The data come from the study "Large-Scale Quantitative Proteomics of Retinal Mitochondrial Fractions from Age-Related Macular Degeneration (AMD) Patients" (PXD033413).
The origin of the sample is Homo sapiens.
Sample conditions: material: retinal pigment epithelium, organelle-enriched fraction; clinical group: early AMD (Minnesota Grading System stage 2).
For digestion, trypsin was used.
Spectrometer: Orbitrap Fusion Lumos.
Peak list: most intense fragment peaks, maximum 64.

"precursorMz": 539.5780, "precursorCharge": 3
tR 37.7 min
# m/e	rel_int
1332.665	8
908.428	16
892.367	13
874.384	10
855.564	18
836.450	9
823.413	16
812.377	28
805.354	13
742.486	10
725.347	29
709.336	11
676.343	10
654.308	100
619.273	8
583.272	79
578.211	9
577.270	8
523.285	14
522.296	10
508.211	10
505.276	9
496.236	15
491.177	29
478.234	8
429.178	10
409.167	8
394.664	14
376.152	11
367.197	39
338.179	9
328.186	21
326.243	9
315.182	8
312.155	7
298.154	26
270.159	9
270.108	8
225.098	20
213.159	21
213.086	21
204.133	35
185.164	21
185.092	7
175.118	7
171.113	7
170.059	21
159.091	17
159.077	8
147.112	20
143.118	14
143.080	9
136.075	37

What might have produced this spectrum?
WKPDYDSAASEYGK, confident, 99%

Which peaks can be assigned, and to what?
136.075,Imm-Y
143.080,AA internal
147.112,y1
159.077,SA internal
159.091,Imm-W
185.092,PD-CO internal
204.133,y2
213.086,PD internal
298.154,b2-NH3
315.182,b2
367.197,y3
376.152,PDY internal
394.664,b6-NH3++
478.234,y4-H2O
491.177,PDYD internal
496.236,y4
578.211,PDYDS internal
583.272,y5
654.308,y6
725.347,y7
805.354,b6
812.377,y8
874.384,b7-H2O